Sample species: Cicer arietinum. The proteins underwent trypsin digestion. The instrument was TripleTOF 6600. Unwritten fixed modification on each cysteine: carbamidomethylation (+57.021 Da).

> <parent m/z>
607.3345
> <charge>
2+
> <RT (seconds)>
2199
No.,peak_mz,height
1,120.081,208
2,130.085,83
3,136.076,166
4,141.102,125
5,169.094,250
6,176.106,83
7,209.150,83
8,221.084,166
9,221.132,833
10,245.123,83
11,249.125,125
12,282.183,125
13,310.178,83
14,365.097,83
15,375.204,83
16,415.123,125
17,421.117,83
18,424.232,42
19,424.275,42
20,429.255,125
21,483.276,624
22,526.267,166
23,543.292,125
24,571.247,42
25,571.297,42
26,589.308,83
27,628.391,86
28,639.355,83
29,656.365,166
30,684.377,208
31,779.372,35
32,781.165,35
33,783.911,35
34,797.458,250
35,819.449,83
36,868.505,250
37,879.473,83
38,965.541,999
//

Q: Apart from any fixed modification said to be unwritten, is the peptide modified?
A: None.

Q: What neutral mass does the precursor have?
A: Computed: 1212.654 Da. Method: (m/z − 1.00728) × 2.

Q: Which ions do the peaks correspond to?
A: {"y8": 965.541, "a2": 221.132, "y8++": 483.276, "y6": 797.458, "y7": 868.505, "immonium F": 120.081, "y5": 684.377, "immonium Y": 136.076, "b2": 249.125, "internal PAL": 282.183, "internal FPAL": 429.255, "internal PALFN": 543.292, "y1-NH3": 130.085, "y2": 310.178, "internal LFN": 375.204}

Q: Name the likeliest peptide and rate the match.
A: TFPALFNLYK
Assignment confidence: very high, 99%

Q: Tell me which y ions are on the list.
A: y2, y5, y6, y7 and y8.

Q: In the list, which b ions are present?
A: b2.

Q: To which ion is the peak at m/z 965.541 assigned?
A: Ion: y8. m/z: 965.541. Corresponds to the last 8 residues (PALFNLYK), charge 1+.

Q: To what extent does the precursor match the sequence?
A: m/z calculated: 607.3344. Resulting error: +0.1 ppm.